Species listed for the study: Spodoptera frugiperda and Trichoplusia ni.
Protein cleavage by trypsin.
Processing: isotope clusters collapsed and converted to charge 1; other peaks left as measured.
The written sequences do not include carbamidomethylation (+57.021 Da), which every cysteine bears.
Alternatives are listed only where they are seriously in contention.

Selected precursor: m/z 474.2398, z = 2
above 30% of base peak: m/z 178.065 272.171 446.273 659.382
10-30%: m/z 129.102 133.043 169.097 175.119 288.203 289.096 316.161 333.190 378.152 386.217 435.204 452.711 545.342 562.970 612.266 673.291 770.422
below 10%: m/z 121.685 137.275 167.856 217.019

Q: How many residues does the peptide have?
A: Number of residues: 8.

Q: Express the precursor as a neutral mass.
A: 946.465 Da; that is (m/z − 1.00728) times 2.

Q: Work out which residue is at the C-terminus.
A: The residue is arginine (R).

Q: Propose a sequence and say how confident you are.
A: CQNVIASR
Confidence in the match: 99%

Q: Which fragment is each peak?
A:
a1	133.04
y1	175.12
b2	289.10
y3-NH3	316.16
y3	333.19
y4	446.27
y5	545.34
y6	659.38
y7-NH3	770.42

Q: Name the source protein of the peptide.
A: Ras-related GTP-binding protein C-like (LOC113497018, A0A7E5VV83, Trichoplusia ni), residues 351 to 358; number of other genes with the same peptide: 1.

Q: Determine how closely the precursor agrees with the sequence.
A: m/z (calc) = 474.2400; error = -0.4 ppm.

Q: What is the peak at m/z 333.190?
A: You are looking at y3 at m/z 333.190, which corresponds to the last 3 residues (ASR), charge 1+.